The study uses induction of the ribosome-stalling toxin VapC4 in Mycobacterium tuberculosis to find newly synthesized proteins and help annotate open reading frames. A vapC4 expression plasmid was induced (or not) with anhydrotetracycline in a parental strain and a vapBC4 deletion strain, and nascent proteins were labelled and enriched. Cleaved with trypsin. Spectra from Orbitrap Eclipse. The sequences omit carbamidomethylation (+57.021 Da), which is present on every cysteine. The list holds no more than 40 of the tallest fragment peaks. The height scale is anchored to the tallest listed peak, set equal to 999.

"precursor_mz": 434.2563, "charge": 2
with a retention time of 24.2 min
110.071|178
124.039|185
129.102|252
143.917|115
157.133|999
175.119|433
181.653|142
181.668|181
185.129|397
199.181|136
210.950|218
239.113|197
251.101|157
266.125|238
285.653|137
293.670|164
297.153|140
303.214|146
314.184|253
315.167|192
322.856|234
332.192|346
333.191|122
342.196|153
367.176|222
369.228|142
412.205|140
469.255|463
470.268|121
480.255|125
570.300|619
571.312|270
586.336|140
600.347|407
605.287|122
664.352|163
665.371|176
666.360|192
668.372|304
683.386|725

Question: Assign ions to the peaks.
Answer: 110.071 [immonium H], 129.102 [y1-18], 157.133 [a2], 185.129 [b2], 239.113 [TH internal], 266.125 [HQ internal], 285.653 [y5(2+)], 314.184 [y3-18], 315.167 [y3-17], 332.192 [y3], 333.191 [y6-18(2+)], 342.196 [y6(2+)], 367.176 [THQ internal], 469.255 [y4], 480.255 [LTHQ internal], 570.300 [y5], 665.371 [y6-18], 666.360 [y6-17], 683.386 [y6]

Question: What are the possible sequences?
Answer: ALLTHQGK 0.99